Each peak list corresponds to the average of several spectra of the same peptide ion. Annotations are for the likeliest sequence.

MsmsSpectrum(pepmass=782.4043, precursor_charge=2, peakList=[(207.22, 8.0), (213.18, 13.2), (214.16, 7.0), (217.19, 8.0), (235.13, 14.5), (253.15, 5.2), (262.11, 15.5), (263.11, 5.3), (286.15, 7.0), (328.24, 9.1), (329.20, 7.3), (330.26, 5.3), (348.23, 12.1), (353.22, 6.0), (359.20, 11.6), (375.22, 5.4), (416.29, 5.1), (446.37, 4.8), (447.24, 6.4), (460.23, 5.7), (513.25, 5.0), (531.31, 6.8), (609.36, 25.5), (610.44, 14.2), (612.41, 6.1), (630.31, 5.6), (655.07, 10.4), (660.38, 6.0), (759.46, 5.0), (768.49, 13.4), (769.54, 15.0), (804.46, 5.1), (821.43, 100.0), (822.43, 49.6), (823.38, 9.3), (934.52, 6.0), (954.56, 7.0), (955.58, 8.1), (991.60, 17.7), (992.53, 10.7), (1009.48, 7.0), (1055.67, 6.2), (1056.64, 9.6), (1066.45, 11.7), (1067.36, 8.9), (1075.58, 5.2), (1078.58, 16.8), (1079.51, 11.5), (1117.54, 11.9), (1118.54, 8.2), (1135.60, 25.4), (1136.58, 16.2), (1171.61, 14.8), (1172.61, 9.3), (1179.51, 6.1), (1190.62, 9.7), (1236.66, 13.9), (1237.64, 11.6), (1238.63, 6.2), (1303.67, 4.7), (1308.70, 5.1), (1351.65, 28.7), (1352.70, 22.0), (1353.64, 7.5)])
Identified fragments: 262.11 is y2 | 375.22 is y3 | 446.37 is y4 | 609.36 is y5 | 821.43 is y7 | 934.52 is y8 | 991.60 is y9 | 1078.58 is y10 | 1135.60 is y11 | 1236.66 is y12 | 1351.65 is y13 | 213.18 is b2 | 328.24 is b3 | 630.31 is b7 | 955.58 is b10 | 804.46 is y7-NH3 | 1117.54 is y11-H2O | 612.41 is b7-H2O | 1171.61 is b12-H2O | 822.43 is y7 iso1 | 992.53 is y9 iso1 | 1079.51 is y10 iso1 | 1136.58 is y11 iso1 | 1172.61 is b12-H2O iso1 | 1237.64 is y12 iso1 | 1352.70 is y13 iso1
Top hit: VLDTGSGIPDYALSR
Assignment confidence: 99%
Runners-up: nothing close
Modified residues: none; Calculated mass: 1562.7940 Da; Explained intensity: 61%; Cleavages seen: 11 of 14; From protein: Sensor protein CreC (creC, P08401); Location: 404-418; Taxon: Escherichia coli

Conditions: Biological source: Escherichia coli. Note that fragmentation was by HCD. The fragment scans are low resolution (about ±0.5 m/z).